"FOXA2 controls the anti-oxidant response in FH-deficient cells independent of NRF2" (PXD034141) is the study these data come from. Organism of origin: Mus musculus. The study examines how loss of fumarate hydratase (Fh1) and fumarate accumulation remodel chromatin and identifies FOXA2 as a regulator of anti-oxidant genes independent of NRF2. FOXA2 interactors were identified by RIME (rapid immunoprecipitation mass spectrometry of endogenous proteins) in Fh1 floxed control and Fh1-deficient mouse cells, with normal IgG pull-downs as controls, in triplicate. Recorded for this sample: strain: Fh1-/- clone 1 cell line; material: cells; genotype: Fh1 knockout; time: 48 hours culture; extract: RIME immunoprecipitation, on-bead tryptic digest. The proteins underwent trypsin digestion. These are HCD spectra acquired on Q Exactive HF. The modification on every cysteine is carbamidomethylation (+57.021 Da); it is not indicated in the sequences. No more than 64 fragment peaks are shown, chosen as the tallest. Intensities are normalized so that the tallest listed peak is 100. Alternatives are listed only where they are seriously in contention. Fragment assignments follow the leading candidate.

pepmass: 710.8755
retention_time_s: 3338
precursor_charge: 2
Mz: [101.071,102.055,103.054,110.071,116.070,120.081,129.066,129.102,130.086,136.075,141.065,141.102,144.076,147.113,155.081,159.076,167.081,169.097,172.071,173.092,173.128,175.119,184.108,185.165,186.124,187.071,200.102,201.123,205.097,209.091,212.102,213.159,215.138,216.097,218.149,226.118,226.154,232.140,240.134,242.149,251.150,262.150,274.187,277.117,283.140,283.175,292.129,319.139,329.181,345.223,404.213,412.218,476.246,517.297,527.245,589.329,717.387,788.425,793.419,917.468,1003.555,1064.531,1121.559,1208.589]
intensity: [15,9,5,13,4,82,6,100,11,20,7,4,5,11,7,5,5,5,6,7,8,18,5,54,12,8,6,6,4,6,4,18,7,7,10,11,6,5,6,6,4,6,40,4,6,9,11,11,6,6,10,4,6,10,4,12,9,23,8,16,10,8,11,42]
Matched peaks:
| m/z | ion |
|---|---|
| 120.081 | imm(F) |
| 185.165 | a2 |
| 1208.589 | y11 |
| 274.187 | y2 |
| 788.425 | y7 |
| 213.159 | b2 |
| 175.119 | y1 |
| 917.468 | y8 |
| 101.071 | imm(Q) |
| 589.329 | y5 |
| 1121.559 | y10 |
| 292.129 | SGF internal |
| 717.387 | y6 |
| 102.055 | imm(E) |
| 173.128 | IS-CO internal |
| 1064.531 | y9 |
| 476.246 | y4 |
| 329.181 | QLS internal |
| 201.123 | IS internal |
| 200.102 | AQ internal |
| 242.149 | QL internal |
| 277.117 | FE internal |
| 205.097 | GF internal |
Best hit: VISGFEAQLSDVR
ID confidence: almost certain, 99%
PTMs: none
Precursor mass error: +0.5 ppm
Bonds covered: 10 of 12
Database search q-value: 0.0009
Protein match: Keratin, type I cytoskeletal 19 (Krt19, P19001)
Residues: 344-356
Protein's organism: Mus musculus
Measured neutral mass: 1419.736 Da
Termini: one end was not made by the enzyme